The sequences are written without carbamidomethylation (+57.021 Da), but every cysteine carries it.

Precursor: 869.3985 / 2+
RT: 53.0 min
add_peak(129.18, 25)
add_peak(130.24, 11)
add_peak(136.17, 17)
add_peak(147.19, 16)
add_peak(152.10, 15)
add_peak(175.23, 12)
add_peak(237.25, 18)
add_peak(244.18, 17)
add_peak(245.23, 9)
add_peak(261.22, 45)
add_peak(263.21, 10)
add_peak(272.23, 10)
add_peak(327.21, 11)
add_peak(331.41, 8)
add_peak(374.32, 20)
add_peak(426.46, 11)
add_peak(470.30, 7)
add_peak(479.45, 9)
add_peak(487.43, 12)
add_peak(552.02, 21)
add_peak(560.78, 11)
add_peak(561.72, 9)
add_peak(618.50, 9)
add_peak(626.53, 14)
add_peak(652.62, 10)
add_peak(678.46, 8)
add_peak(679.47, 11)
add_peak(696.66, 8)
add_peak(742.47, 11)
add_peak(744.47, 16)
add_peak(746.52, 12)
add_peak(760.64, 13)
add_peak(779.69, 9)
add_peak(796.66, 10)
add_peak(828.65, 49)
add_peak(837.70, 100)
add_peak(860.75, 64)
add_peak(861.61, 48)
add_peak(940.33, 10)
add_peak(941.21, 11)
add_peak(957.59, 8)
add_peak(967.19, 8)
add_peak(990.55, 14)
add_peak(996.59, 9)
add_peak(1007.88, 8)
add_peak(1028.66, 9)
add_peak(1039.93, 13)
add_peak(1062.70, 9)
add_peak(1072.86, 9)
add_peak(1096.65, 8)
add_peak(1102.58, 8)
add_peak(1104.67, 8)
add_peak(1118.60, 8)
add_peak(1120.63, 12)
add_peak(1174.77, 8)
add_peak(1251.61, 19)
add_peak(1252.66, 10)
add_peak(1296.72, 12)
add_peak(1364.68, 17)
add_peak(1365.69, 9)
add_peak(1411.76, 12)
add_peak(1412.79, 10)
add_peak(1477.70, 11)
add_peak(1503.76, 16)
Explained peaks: y1 at 147.19 | y2 at 261.22 | y3 at 374.32 | y4 at 487.43 | y5 at 618.50 | y8 at 996.59 | y12 at 1296.72 | y13 at 1411.76 | b2 at 327.21 | b7 at 742.47 | b9 at 957.59 | b9 2+ at 479.45 | b10 at 1120.63 | b10 2+ at 560.78 | b11 at 1251.61 | b11 2+ at 626.53 | b12 at 1364.68 | b13 at 1477.70 | b14 2+ at 796.66 | y1-H2O at 129.18 | y2-NH3 at 244.18 | b10-H2O at 1102.58 | a1 at 152.10 | precursor-H2O 2+ at 860.75 | immonium Y at 136.17 | b11 M+1 at 1252.66 | b12 M+1 at 1365.69 | y13 M+1 at 1412.79
Ranked matches: {"[Acetyl]-HM[Oxidation]DGSGVNTYMLINK": "75%"}
Measured neutral mass: 1736.782 Da

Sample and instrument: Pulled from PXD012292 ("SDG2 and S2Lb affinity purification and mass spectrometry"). The biological material was derived from Arabidopsis thaliana. Conditions of this sample: material: seedlings; time: 10 days old. For digestion, trypsin was used. Acquisition instrument: Orbitrap Fusion. Expect fragment mass errors of up to 0.5 m/z.